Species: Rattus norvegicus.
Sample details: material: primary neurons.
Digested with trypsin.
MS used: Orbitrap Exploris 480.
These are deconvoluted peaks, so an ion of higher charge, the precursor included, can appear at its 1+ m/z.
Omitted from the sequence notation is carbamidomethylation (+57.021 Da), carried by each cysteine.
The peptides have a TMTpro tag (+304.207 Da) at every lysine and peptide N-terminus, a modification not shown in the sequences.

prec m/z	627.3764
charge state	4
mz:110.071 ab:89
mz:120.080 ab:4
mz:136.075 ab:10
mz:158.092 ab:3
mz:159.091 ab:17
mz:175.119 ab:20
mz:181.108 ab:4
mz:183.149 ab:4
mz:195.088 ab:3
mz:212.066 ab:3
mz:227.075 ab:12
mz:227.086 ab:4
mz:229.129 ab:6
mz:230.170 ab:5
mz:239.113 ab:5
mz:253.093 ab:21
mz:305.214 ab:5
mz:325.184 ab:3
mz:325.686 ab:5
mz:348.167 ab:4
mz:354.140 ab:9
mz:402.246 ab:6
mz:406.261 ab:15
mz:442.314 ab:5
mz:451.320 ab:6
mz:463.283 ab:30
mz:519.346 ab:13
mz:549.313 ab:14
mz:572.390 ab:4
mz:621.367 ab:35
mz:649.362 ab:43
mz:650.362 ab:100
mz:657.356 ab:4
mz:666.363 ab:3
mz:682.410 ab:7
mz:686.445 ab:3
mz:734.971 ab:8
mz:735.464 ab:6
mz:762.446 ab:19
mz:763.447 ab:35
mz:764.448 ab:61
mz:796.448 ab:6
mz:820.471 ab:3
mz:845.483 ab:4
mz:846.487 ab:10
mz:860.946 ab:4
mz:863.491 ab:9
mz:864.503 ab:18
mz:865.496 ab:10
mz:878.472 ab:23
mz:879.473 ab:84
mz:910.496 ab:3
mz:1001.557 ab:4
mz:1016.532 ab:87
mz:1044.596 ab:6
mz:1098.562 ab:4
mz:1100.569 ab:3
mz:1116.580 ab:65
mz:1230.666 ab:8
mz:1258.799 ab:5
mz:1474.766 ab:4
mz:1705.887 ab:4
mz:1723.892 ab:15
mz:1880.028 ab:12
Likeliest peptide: TLYNNQPIDFLKK - 90%
Cleavages seen: 11 of 12 | Species: Rattus norvegicus | Measured neutral mass: 2505.476 Da | Order not fixed by the main ion series: F10-L11
Matched peaks:
m/z 120.080: imm F
m/z 136.075: imm Y
m/z 305.214: intact tag
m/z 406.261: b1
m/z 442.314: y2^2+
m/z 451.320: y1
m/z 519.346: b2
m/z 572.390: y4^2+
m/z 682.410: b3
m/z 686.445: y6^2+
m/z 734.971: y7^2+
m/z 796.448: b4
m/z 910.496: b5
m/z 1258.799: y5